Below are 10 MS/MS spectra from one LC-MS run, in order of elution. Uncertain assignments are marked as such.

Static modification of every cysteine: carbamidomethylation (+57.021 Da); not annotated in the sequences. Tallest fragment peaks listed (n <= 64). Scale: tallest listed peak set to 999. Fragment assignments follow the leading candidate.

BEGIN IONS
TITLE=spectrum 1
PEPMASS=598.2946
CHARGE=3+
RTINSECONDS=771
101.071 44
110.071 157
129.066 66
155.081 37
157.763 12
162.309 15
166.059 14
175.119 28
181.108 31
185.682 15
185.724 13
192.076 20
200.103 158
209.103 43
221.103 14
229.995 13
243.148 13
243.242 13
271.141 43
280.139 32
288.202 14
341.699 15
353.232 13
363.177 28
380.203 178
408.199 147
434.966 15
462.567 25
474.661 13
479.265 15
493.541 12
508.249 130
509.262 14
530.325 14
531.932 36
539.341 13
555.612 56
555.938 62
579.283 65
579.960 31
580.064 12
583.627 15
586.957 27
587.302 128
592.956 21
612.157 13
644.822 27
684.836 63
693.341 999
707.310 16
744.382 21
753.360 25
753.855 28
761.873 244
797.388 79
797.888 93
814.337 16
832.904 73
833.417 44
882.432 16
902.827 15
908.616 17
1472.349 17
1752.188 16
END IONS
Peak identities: 175.119 = y(1), 288.202 = y(2), 479.265 = y(7)^2, 587.302 = y(9)^2, 644.822 = y(10)^2, 693.341 = y(11)^2, 761.873 = y(12)^2, 797.388 = y(13)^2, 531.932 = y(13)^3, 832.904 = y(14)^2, 555.612 = y(14)^3, 579.283 = y(15)^3, 129.066 = b(2), 200.103 = b(3), 271.141 = b(4), 408.199 = b(5), 707.310 = b(8), 753.360 = y(12)-17^2, 101.071 = a(2), 380.203 = a(5), 181.108 = internal AH-28, 209.103 = internal AH, 280.139 = internal AAH, 110.071 = Imm-H, 753.855 = y(12)-17^2 M+1, 797.888 = y(13)^2 M+1
Candidates, best first: {"GAAAHPDSEEQQQRLR": 0.99}

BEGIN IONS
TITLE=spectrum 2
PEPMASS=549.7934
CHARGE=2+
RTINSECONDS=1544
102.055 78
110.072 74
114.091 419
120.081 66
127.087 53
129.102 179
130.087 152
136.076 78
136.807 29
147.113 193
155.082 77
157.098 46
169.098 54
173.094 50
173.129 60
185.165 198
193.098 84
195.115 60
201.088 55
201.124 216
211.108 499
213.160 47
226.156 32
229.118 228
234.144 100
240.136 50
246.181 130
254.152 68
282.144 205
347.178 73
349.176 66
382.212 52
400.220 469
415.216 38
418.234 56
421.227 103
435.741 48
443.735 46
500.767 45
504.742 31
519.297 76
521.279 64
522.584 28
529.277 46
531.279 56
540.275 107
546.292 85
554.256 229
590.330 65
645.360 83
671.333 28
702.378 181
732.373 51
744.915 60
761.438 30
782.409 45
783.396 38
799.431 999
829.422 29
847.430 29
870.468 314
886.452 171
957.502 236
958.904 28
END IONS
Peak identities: 147.113 = y(1), 246.181 = y(2), 418.234 = y(4), 546.292 = y(5), 645.360 = y(6), 702.378 = y(7), 799.431 = y(8), 400.220 = y(8)^2, 870.468 = y(9), 435.741 = y(9)^2, 957.502 = y(10), 229.118 = b(2), 129.102 = y(1)-18, 130.087 = y(1)-17, 782.409 = y(8)-17, 211.108 = b(2)-18, 282.144 = b(3)-18, 114.091 = a(1), 201.124 = a(2), 127.087 = internal PG-28, 155.082 = internal PG, 157.098 = internal GV, 169.098 = internal AP, 254.152 = internal PGV, 382.212 = internal PGVQ, 554.256 = internal PGVQGD
Candidates, best first: {"[Acetyl]-VSAPGVQGDVK": 0.99}

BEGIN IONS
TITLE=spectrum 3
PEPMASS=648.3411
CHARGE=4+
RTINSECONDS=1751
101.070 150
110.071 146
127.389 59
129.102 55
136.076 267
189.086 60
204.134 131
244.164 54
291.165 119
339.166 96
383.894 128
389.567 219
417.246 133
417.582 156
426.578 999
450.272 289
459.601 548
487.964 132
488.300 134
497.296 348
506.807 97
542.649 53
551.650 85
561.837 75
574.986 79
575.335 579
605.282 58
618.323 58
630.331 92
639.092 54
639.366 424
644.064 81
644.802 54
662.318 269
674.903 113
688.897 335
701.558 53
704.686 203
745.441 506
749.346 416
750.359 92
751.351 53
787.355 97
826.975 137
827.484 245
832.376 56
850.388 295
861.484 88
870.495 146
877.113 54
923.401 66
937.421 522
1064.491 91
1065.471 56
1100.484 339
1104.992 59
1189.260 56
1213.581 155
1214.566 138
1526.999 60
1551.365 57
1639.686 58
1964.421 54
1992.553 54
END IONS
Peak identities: 204.134 = y(2), 291.165 = y(3), 605.282 = y(6), 662.318 = y(7), 749.346 = y(8), 850.388 = y(9), 937.421 = y(10), 1100.484 = y(11), 1213.581 = y(12), 575.335 = b(5), 506.807 = b(9)^2, 383.894 = b(10)^3, 639.366 = b(11)^2, 426.578 = b(11)^3, 688.897 = b(12)^2, 459.601 = b(12)^3, 745.441 = b(13)^2, 497.296 = b(13)^3, 826.975 = b(14)^2, 551.650 = b(14)^3, 870.495 = b(15)^2, 129.102 = y(1)-18, 832.376 = y(9)-18, 827.484 = b(7)-17, 861.484 = b(15)-18^2, 189.086 = internal ST, 101.070 = Imm-Q, 110.071 = Imm-H, 136.076 = Imm-Y
Candidates, best first: {"RLAYARIPAHQVLYSTSGENASGK isolated at M+1": 0.90}

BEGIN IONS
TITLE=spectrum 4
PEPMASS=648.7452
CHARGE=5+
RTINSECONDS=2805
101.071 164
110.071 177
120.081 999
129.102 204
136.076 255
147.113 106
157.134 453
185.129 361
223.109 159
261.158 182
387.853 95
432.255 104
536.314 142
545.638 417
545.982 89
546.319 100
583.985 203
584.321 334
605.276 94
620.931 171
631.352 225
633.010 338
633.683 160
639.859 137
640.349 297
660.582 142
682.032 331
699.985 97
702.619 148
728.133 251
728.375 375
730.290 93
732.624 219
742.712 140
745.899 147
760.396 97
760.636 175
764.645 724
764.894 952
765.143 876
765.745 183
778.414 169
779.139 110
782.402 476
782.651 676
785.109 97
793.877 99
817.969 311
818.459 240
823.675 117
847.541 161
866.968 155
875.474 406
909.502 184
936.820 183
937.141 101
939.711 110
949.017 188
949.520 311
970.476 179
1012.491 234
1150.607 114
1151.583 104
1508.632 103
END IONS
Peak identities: 147.113 = y(1), 817.969 = y(15)^2, 545.638 = y(15)^3, 583.985 = y(16)^3, 949.017 = y(17)^2, 633.010 = y(17)^3, 682.032 = y(18)^3, 185.129 = b(2), 875.474 = b(8), 129.102 = y(1)-18, 866.968 = y(16)-17^2, 157.134 = a(2), 101.071 = Imm-Q, 120.081 = Imm-F, 136.076 = Imm-Y, 584.321 = y(16)^3 M+1, 949.520 = y(17)^2 M+1
Candidates, best first: {"LAFTQSRAASYFFDGSGYAVVRDITRRGK": 0.90}

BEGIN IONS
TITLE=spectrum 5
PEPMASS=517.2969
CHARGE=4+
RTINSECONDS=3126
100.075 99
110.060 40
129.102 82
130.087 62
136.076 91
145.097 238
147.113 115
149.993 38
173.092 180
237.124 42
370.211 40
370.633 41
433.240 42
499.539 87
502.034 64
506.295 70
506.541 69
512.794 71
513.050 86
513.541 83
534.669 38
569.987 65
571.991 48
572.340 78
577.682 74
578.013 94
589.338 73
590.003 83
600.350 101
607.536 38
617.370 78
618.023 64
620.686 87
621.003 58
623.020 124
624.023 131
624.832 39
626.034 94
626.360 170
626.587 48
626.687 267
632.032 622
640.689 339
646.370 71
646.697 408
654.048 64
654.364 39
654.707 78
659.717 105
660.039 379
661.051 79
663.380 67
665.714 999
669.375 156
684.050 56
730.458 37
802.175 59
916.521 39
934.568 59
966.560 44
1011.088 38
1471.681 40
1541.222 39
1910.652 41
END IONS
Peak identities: 147.113 = y(1), 617.370 = y(5), 730.458 = y(6), 534.669 = y(12)^3, 577.682 = y(13)^3, 632.032 = y(14)^3, 665.714 = y(15)^3, 499.539 = y(15)^4, 173.092 = b(2), 640.689 = b(15)^3, 129.102 = y(1)-18, 130.087 = y(1)-17, 600.350 = y(5)-17, 145.097 = a(2), 512.794 = parent-18^4, 136.076 = Imm-Y, 578.013 = y(13)^3 M+1
Candidates, best first: {"ATYERLFRWILTRVNK": 0.90}

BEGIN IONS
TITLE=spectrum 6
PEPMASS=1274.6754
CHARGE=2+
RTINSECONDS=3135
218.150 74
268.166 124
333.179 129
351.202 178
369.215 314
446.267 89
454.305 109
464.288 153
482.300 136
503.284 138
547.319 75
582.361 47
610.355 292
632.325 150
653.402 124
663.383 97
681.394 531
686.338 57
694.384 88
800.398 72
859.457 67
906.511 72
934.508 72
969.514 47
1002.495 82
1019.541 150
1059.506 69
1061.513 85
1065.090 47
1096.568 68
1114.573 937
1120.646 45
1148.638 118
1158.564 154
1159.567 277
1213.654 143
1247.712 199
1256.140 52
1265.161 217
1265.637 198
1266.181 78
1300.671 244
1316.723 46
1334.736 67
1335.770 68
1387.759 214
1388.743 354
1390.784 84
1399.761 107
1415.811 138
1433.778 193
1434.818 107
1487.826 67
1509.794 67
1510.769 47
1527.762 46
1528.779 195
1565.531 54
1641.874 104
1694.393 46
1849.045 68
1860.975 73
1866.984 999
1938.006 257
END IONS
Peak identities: 333.179 = y(3), 446.267 = y(4), 503.284 = y(5), 632.325 = y(6), 859.457 = y(8), 1114.573 = y(11), 1213.654 = y(12), 1300.671 = y(13), 1399.761 = y(14), 1528.779 = y(15), 1641.874 = y(16), 1866.984 = y(18), 1938.006 = y(19), 969.514 = y(19)^2, 268.166 = b(3), 369.215 = b(4), 482.300 = b(5), 610.355 = b(6), 681.394 = b(7), 906.511 = b(9), 1148.638 = b(11), 1247.712 = b(12), 1334.736 = b(13), 1096.568 = y(11)-18, 1510.769 = y(15)-18, 351.202 = b(4)-18, 464.288 = b(5)-18, 663.383 = b(7)-18, 1316.723 = b(13)-18, 1415.811 = b(14)-18, 454.305 = a(5), 582.361 = a(6), 653.402 = a(7), 1120.646 = a(11)
Candidates, best first: {"PGLTIQAPQLEVSVPSANIEGLEGK isolated at M+1": 0.90}

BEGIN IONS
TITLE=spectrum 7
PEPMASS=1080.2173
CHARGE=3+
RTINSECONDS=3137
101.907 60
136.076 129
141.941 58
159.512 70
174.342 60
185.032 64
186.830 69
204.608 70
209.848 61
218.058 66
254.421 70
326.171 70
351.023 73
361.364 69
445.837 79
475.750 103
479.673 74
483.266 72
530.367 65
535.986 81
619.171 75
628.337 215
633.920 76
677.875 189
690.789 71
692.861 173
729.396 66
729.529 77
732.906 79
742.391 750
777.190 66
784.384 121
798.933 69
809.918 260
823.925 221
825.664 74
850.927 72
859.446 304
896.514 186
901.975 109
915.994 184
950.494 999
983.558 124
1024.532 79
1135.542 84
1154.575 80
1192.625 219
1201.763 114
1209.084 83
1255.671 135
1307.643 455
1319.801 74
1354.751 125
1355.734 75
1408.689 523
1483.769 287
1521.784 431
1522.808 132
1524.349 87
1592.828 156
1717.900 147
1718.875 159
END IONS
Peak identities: 950.494 = y(8), 475.750 = y(8)^2, 1192.625 = y(10), 1307.643 = y(11), 1408.689 = y(12), 1521.784 = y(13), 1592.828 = y(14), 326.171 = b(3), 896.514 = b(8), 983.558 = b(9), 1255.671 = b(12), 628.337 = b(12)^2, 1354.751 = b(13), 677.875 = b(13)^2, 1483.769 = b(14), 742.391 = b(14)^2, 823.925 = b(15)^2, 1717.900 = b(16), 859.446 = b(16)^2, 915.994 = b(17)^2, 483.266 = b(9)-18^2, 850.927 = b(16)-17^2, 136.076 = Imm-Y
Candidates, best first: {"VPEITRTVSGNTVEYALTDLEPATEYTLR": 0.90}

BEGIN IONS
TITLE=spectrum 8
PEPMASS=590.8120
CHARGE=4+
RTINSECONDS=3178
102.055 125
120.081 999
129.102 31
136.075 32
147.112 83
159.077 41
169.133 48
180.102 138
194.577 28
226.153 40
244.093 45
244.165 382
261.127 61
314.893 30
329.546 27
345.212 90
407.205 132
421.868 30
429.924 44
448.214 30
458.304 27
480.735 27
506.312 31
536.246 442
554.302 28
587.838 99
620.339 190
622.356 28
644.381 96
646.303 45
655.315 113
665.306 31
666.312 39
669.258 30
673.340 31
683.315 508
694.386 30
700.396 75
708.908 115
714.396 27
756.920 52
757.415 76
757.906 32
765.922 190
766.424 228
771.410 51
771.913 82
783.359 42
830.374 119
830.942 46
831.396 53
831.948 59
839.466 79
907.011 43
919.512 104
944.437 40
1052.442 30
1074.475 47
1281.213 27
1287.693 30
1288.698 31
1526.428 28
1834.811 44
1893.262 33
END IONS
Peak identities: 147.112 = y(1), 244.165 = y(2), 345.212 = y(3), 458.304 = y(4), 506.312 = y(8)^2, 587.838 = y(9)^2, 644.381 = y(10)^2, 429.924 = y(10)^3, 708.908 = y(11)^2, 765.922 = y(12)^2, 839.466 = y(13)^2, 407.205 = b(3), 536.246 = b(4), 683.315 = b(5), 830.374 = b(6), 944.437 = b(7), 129.102 = y(1)-18, 226.153 = y(2)-18, 700.396 = y(11)-17^2, 756.920 = y(12)-18^2, 757.415 = y(12)-17^2, 830.942 = y(13)-17^2, 665.306 = b(5)-18, 666.312 = b(10)-18^2, 655.315 = a(5), 244.093 = internal NE, 102.055 = Imm-E, 120.081 = Imm-F, 136.075 = Imm-Y, 766.424 = y(12)^2 M+1
Candidates, best first: {"RSYEFFNELYHRFLLTPK": 0.99}

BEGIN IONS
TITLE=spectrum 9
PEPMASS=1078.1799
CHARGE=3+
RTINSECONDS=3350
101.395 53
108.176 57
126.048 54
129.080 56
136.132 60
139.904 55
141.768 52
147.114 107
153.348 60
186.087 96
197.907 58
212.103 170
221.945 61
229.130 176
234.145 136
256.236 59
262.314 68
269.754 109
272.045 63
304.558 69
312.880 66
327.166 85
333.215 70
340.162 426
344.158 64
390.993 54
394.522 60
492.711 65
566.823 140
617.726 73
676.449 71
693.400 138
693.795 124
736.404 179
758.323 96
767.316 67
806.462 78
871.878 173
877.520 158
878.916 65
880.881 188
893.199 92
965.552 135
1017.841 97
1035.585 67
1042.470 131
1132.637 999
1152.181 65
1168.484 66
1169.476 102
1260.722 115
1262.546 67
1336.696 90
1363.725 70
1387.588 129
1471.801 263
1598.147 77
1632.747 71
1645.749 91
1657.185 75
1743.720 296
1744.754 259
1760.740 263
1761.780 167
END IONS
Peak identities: 147.114 = y(1), 234.145 = y(2), 333.215 = y(3), 693.400 = y(6), 806.462 = y(7), 877.520 = y(8), 1035.585 = y(10), 1132.637 = y(11), 566.823 = y(11)^2, 1471.801 = y(14), 736.404 = y(14)^2, 186.087 = b(2), 1645.749 = b(15), 1760.740 = b(16), 880.881 = b(16)^2, 1168.484 = b(11)-17, 693.795 = b(13)-17^2, 758.323 = b(14)-17^2, 1743.720 = b(16)-17, 871.878 = b(16)-18^2, 212.103 = internal PN, 327.166 = internal PASA, 340.162 = internal PNQ
Candidates, best first: {"QGSTTDNACHLFAELDPNQPASAIVNFVSK isolated at M+1": 0.60, "QGSTTDN[Deamidated]ACHLFAELDPNQPASAIVNFVSK": 0.25, "Q[Deamidated]GSTTDNACHLFAELDPNQPASAIVNFVSK": 0.05}

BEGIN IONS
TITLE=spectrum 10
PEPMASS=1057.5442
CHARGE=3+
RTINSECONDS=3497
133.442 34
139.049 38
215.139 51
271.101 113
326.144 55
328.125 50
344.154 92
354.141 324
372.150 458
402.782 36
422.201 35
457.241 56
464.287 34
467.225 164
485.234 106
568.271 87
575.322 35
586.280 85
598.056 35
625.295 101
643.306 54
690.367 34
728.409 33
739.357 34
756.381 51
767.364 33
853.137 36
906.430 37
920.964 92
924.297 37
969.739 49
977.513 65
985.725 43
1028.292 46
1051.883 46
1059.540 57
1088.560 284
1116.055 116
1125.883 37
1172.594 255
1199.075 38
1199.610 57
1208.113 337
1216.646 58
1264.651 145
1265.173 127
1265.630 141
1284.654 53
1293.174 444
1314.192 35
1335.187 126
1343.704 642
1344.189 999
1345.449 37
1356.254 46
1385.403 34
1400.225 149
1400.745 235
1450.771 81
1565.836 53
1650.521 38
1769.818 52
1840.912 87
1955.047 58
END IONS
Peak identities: 1088.560 = y(11), 1216.646 = y(12), 1450.771 = y(14), 1840.912 = y(17), 920.964 = y(17)^2, 977.513 = y(18)^2, 1116.055 = y(20)^2, 1172.594 = y(21)^2, 1208.113 = y(22)^2, 1264.651 = y(23)^2, 1293.174 = y(24)^2, 1343.704 = y(25)^2, 1400.225 = y(26)^2, 271.101 = b(3), 372.150 = b(4), 485.234 = b(5), 586.280 = b(6), 643.306 = b(7), 756.381 = b(8), 1284.654 = y(24)-17^2, 1335.187 = y(25)-17^2, 139.049 = b(2)-18, 354.141 = b(4)-18, 467.225 = b(5)-18, 568.271 = b(6)-18, 625.295 = b(7)-18, 739.357 = b(8)-17, 1199.610 = b(12)-18, 344.154 = a(4), 457.241 = a(5), 1051.883 = parent-17^3, 215.139 = internal TL
Candidates, best first: {"[Acetyl]-GGNTLTGLALNYIFENSFKPEAGSRTGVSK": 0.90}

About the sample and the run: Organism of origin: Homo sapiens. Enzyme: trypsin. Fragmented by HCD.